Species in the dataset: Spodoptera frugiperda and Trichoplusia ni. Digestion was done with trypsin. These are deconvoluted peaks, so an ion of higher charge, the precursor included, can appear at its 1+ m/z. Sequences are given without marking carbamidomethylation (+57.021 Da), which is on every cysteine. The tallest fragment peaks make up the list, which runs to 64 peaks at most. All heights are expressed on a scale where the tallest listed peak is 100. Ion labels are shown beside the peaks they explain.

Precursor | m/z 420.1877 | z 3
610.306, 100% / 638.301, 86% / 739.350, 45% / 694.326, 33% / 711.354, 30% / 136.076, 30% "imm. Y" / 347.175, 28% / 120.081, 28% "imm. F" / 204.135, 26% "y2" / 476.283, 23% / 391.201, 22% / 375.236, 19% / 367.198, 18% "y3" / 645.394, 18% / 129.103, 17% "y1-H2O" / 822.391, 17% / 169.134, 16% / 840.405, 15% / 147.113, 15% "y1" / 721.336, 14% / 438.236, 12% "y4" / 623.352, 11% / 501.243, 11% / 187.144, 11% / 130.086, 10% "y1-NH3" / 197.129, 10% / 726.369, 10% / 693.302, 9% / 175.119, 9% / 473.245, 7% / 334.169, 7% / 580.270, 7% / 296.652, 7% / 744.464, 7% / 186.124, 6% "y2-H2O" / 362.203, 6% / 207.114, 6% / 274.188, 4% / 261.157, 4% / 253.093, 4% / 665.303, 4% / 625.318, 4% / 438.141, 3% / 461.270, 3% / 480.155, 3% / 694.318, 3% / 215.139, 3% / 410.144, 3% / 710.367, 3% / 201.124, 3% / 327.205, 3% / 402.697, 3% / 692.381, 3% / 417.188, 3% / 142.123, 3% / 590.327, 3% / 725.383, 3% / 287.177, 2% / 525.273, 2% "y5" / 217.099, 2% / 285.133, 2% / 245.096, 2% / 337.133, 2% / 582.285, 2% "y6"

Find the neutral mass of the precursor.
1257.541 Da, i.e. (m/z − 1.00728) × 3.

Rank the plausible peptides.
NFHDYGSAYGK, probability 0.99

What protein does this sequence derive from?
ATP-dependent RNA helicase (LOC113502953, A0A7E5WII5, Trichoplusia ni), residues 175 to 185.

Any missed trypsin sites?
Missed sites: 0.

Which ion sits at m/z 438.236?
Ion y4 is the peak at m/z 438.236: the last 4 residues (AYGK), charge 1+.

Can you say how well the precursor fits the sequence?
-0.1 ppm, based on a calculated m/z of 420.1878.